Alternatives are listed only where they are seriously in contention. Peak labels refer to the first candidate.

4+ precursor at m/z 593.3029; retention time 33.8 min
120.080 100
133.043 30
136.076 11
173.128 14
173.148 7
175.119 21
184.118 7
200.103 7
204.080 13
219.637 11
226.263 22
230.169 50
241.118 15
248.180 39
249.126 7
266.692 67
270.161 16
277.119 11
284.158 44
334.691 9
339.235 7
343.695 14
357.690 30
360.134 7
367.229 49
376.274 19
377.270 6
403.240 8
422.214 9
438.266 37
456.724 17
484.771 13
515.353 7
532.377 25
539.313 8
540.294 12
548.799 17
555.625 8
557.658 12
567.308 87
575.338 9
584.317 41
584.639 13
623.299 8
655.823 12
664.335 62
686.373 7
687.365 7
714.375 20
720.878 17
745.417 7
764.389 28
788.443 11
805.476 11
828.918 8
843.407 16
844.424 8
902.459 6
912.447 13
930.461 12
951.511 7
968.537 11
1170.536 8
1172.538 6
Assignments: [(175.119, "y1"), (532.377, "y2"), (266.692, "y2²⁺"), (805.476, "y5"), (403.240, "y5²⁺"), (968.537, "y6"), (484.771, "y6²⁺"), (548.799, "y7²⁺"), (584.317, "y8²⁺"), (664.335, "y9²⁺"), (720.878, "y10²⁺"), (764.389, "y11²⁺"), (828.918, "y12²⁺"), (902.459, "y13²⁺"), (367.229, "b1"), (184.118, "b1²⁺"), (438.266, "b2"), (219.637, "b2²⁺"), (567.308, "b3"), (284.158, "b3²⁺"), (714.375, "b4"), (357.690, "b4²⁺"), (422.214, "b5²⁺"), (930.461, "b6"), (515.353, "y2-NH3"), (788.443, "y5-NH3"), (951.511, "y6-NH3"), (540.294, "y7-NH3²⁺"), (655.823, "y9-NH3²⁺"), (912.447, "b6-H2O"), (456.724, "b6-H2O²⁺"), (339.235, "a1"), (539.313, "a3"), (200.103, "internal AQ"), (277.119, "internal EF"), (360.134, "internal C(cam)AQ"), (120.080, "F immonium"), (133.043, "C(cam) immonium"), (136.076, "Y immonium"), (230.169, "tag ion")]
Putative peptide: (tmt)-HAEFESLC(cam)AQYSADK(tmt)R (confidence 99%)
PTMs: a TMT 6/10/11-plex tag on the N-terminus, carbamidomethylation on C8 and a TMT 6/10/11-plex tag on K15
Formula: C97[13C]8H162N26[15N]2O32S
Theoretical neutral mass: 2369.1840 Da
Share of listed intensity explained: 77%
Bonds covered: 13 of 15
Species: Homo sapiens
Precursor neutral mass: 2369.182 Da

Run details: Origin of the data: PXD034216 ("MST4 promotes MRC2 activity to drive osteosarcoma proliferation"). Origin (species): Homo sapiens. Experimental condition: strain: SaOS-2; material: osteosarcoma cells; tmt mix: MST4 overexpression and empty vector control, three replicates each. The protein sample was treated with trypsin for digestion. Acquired on Orbitrap Fusion with HCD.